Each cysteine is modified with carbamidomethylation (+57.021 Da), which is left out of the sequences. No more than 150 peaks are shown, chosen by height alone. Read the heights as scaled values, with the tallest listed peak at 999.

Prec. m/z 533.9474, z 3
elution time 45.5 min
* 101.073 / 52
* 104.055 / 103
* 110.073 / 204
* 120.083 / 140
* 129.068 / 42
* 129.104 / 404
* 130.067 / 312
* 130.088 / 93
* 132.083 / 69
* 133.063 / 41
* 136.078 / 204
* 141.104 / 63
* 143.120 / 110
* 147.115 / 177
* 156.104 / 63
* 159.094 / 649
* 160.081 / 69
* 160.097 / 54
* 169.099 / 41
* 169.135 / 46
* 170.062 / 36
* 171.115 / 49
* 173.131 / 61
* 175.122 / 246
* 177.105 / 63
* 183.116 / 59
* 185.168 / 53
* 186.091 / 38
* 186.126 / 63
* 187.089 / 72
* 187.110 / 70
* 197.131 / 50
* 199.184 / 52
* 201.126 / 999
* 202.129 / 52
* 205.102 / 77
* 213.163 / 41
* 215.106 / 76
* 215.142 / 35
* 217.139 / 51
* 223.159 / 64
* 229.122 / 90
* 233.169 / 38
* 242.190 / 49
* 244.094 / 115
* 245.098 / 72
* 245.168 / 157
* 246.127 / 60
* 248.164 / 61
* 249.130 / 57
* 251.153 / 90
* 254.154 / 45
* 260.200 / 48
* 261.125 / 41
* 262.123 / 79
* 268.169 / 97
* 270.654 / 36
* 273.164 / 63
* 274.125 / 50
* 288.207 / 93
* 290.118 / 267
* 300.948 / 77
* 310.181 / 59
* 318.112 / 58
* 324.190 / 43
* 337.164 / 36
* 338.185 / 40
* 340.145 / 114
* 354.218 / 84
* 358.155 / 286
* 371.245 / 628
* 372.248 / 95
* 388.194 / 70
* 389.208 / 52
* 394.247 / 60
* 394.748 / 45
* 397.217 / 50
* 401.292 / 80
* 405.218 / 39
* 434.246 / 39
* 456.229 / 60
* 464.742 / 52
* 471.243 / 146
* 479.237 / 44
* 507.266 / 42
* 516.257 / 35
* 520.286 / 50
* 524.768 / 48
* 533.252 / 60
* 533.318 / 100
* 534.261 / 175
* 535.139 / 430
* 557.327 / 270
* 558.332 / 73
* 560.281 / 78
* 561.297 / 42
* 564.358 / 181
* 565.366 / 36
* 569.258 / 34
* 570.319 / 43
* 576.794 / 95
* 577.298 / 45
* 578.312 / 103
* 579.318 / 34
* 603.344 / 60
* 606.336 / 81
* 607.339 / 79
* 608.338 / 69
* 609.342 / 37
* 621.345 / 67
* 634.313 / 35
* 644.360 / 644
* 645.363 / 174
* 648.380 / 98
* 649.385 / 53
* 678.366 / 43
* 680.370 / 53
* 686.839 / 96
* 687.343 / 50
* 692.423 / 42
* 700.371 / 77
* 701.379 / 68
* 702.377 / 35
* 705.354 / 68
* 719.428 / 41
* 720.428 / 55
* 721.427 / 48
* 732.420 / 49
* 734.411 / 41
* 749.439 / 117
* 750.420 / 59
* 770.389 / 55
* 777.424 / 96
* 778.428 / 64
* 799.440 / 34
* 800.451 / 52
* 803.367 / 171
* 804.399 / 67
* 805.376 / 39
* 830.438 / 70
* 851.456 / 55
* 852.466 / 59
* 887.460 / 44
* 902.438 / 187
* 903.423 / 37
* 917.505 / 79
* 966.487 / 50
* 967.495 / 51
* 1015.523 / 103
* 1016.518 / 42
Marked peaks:
175.122: y1
371.245: y3
186.126: y3^2
557.327: y4
644.360: y5
830.438: y6
887.460: y7
242.190: b2
770.389: b7
354.218: y3-NH3
270.654: y4-NH3^2
358.155: int NGW
101.073: Imm-Q
159.094: Imm-W
160.097: Imm-W 13C
372.248: y3 13C
558.332: y4 13C
645.363: y5 13C
Peptide: LKNDQNGWSWPVR (99%)
Error: +15.6 ppm | Share of listed intensity explained: 24% | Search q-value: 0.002 | Organism: Carnobacterium maltaromaticum | Neutral mass: 1598.820 Da | Order taken from the database: L1-K2, N3-N6, P11-V12

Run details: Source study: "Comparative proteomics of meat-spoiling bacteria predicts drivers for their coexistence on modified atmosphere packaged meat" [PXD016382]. The sample: material: bacterial cells; medium: meat simulation medium; time: exponential growth phase. For digestion, trypsin was used. Spectra from Q Exactive HF-X, fragmentation method HCD.